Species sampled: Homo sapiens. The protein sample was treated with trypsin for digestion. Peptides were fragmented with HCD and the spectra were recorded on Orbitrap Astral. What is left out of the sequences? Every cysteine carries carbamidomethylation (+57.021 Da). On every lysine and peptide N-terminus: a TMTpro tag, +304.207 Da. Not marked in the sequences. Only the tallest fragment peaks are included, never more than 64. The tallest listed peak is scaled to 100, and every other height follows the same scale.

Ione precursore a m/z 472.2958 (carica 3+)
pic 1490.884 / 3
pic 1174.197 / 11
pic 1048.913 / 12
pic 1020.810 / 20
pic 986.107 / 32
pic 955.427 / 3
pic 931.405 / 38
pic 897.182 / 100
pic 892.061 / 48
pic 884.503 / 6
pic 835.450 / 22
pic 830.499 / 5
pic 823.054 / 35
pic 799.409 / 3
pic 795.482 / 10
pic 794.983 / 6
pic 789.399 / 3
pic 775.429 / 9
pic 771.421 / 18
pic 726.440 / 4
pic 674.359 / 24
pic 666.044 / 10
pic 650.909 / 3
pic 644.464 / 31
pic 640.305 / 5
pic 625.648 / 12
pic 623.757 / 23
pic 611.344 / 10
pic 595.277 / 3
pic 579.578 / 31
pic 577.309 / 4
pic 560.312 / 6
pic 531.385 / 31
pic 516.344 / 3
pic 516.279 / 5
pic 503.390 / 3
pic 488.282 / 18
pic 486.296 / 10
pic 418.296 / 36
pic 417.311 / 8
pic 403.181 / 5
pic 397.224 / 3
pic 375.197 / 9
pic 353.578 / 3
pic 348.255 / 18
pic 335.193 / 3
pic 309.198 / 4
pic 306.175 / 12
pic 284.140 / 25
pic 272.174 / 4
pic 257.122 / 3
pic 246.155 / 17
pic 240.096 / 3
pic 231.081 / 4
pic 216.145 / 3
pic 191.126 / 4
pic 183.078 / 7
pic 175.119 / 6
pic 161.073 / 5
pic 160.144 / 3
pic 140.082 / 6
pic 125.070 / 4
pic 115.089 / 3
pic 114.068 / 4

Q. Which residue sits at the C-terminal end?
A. Arginine (R).

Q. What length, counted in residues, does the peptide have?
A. It has 9 residues.

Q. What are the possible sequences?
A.
- LLLPWLEAR - 0.99

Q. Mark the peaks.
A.
mz,ion
175.119,y1
246.155,y2
375.197,y3
397.224,int LPW
418.296,b1
488.282,y4
503.390,a2
531.385,b2
644.464,b3
674.359,y5
771.421,y6
884.503,y7